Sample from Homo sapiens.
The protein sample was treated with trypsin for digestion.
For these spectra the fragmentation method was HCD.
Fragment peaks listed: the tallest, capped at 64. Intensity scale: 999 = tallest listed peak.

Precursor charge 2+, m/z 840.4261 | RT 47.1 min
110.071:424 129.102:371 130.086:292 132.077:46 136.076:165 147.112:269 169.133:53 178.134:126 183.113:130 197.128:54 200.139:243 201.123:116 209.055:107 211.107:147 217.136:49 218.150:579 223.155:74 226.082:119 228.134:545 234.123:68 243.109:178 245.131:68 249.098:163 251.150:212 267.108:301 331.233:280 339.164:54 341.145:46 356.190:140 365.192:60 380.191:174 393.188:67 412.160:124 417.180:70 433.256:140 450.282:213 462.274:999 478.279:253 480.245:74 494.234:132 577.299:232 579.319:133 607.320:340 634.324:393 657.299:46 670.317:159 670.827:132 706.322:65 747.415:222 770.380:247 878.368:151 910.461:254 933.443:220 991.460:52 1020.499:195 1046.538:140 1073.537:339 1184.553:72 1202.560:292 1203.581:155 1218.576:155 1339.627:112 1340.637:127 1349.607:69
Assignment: INIHEYYLGN(+0.98)MLAK [confident, 99%]
PTMs: deamidation on N10
Monoisotopic mass: 1678.8389 Da
Precursor error: -0.7 ppm
Bonds covered: 12 of 13
Taxon: Homo sapiens
Observed mass: 1678.838 Da
Identified fragments: 110.071: Imm-H, 129.102: y_1-H2O, 130.086: y_1-NH3, 136.076: Imm-Y, 147.112: y_1, 200.139: a_2, 201.123: y_2-NH3, 211.107: b_2-NH3, 217.136: ML-CO internal, 218.150: y_2, 223.155: IH-CO internal, 228.134: b_2, 245.131: ML internal, 249.098: HE-H2O internal, 251.150: IH internal, 267.108: HE internal, 331.233: y_3, 365.192: NIH internal, 380.191: IHE internal, 417.180: LGN(+0.98)M internal, 450.282: a_4, 462.274: y_4, 478.279: b_4, 494.234: NIHE internal, 577.299: y_5, 579.319: a_5, 607.320: b_5, 634.324: y_6, 670.317: y_11++, 747.415: y_7, 770.380: b_6, 910.461: y_8, 933.443: b_7, 1046.538: b_8, 1073.537: y_9, 1184.553: y_10-H2O, 1202.560: y_10, 1218.576: b_10, 1339.627: y_11, 1340.637: y_11 iso1, 1349.607: b_11